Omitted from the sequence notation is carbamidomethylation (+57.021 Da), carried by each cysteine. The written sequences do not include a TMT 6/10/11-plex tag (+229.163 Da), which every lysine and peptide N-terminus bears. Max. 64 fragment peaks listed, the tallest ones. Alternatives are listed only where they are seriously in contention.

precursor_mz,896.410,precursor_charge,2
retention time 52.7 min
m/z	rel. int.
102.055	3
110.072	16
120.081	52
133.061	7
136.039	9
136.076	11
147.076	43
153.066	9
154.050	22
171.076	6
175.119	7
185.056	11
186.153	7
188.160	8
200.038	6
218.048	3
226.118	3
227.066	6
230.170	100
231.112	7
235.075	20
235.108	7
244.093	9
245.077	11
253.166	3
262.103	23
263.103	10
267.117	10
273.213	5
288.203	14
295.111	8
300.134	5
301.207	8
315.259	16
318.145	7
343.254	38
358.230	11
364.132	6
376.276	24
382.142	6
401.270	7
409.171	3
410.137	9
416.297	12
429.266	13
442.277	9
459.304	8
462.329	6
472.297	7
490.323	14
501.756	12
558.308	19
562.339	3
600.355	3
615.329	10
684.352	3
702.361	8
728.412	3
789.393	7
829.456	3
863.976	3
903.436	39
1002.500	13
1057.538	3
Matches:
1) AGAEGSSNVFSM[Oxidation]FDQ (prob. 0.99)
Modified residues: oxidation on M12; Formula: C73[13C]4H115N18[15N]O28S; Cleavages seen: 12 of 14; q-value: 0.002; Protein match: Myosin regulatory light chain 11 (Myl11, P97457); Position in protein: 10-24; Order not fixed by the main ion series: F10-M12
Labelled peaks: y1 (147.076); y2 (262.103); y3 (409.171); b1 (301.207); b2 (358.230); b3 (429.266); b4 (558.308); b5 (615.329); b6 (702.361); b7 (789.393); b8 (903.436); b9 (1002.500); y2-H2O (244.093); y2-NH3 (245.077); b6-H2O (684.352); a1 (273.213); a3 (401.270); FSM[Oxidation]-H2O internal (364.132); FSM[Oxidation] internal (382.142); M[Oxidation]FD internal (410.137); imm E (102.055); imm F (120.081); whole tag (230.170)

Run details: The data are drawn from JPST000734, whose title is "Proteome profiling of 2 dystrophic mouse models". The sample originates from Mus musculus. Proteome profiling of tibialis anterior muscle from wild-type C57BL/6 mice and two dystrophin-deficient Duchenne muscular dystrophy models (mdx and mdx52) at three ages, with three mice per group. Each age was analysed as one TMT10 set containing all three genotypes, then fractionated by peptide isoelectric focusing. Cleaved with trypsin. MS instrument: Q Exactive | fragmentation: HCD.